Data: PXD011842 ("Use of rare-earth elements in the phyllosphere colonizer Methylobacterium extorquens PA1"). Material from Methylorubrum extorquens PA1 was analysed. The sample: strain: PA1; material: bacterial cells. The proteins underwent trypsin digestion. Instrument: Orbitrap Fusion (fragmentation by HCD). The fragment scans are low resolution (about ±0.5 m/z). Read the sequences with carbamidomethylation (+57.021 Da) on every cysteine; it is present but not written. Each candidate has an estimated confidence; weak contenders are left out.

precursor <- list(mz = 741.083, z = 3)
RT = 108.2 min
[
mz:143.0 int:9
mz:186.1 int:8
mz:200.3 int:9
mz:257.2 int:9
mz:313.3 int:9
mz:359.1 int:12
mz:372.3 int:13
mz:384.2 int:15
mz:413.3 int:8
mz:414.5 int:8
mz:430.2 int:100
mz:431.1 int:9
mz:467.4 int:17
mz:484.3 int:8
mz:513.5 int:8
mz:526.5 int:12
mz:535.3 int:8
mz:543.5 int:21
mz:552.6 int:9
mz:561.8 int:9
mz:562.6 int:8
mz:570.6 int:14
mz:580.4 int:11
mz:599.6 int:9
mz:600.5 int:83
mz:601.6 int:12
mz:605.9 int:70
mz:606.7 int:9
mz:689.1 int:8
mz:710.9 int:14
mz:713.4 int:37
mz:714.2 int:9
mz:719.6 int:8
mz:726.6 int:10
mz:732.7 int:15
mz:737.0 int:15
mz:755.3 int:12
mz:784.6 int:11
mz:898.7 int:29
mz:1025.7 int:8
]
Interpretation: AAGALTLEQVANALNALGIPSAR - 0.90
Modifications: none
Calculated monoisotopic mass: 2220.2226 Da
Intensity explained: 71%
Bond coverage: 12 of 22
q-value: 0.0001
Precursor neutral mass: 2220.227 Da
Fragment matches: y4 (430.2), y5 (543.5), y6 (600.5), y7 (713.4), y8 (784.6), y9 (898.7), b2 (143.0), b3 (200.3), b5 (384.2), b11 (1025.7), b11^2+ (513.5), b12^2+ (570.6), b13^2+ (605.9), b15^2+ (719.6), b16^2+ (755.3), y4-NH3 (413.3), b6-H2O (467.4), b7-H2O (580.4), y4 isotope (431.1), y6 isotope (601.6)